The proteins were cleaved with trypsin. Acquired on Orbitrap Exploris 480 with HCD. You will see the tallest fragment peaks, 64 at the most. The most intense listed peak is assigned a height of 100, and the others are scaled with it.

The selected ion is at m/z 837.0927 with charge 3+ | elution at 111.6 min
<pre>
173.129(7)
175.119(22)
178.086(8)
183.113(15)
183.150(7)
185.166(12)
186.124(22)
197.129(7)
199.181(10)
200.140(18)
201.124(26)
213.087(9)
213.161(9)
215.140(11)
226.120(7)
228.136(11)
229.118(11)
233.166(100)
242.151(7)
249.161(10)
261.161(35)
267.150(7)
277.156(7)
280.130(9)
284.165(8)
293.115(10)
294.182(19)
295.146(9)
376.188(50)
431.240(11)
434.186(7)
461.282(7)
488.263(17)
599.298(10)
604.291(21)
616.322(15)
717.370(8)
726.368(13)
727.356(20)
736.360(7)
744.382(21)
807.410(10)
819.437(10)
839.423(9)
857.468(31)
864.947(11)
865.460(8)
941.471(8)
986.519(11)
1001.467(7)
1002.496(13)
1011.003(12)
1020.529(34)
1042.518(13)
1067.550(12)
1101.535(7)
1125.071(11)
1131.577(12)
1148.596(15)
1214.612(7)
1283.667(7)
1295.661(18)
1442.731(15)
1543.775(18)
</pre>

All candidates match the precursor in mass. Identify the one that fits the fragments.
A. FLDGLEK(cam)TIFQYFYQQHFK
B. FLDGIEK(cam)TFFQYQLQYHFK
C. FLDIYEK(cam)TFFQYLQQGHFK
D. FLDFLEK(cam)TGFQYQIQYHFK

Answer C: FLDIYEK(cam)TFFQYLQQGHFK.

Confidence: 0.90
Assignments: 201.12 [internal-LD-CO] | 229.12 [internal-LD] | 233.17 [a2] | 242.15 [internal-LQ] | 261.16 [b2] | 267.15 [internal-FF-CO] | 277.16 [y2-NH3] | 293.12 [internal-YE] | 294.18 [y2] | 295.15 [internal-FF] | 376.19 [b3] | 431.24 [y3] | 488.26 [y4] | 599.30 [y5-NH3] | 616.32 [y5] | 727.36 [y6-NH3] | 744.38 [y6] | 857.47 [y7] | 864.95 [y13(2+)] | 1002.50 [b15-H2O(2+)] | 1011.00 [y15(2+)] | 1020.53 [y8] | 1067.55 [b8] | 1125.07 [y17(2+)] | 1148.60 [y9] | 1214.61 [b9] | 1295.66 [y10] | 1442.73 [y11] | 1543.78 [y12]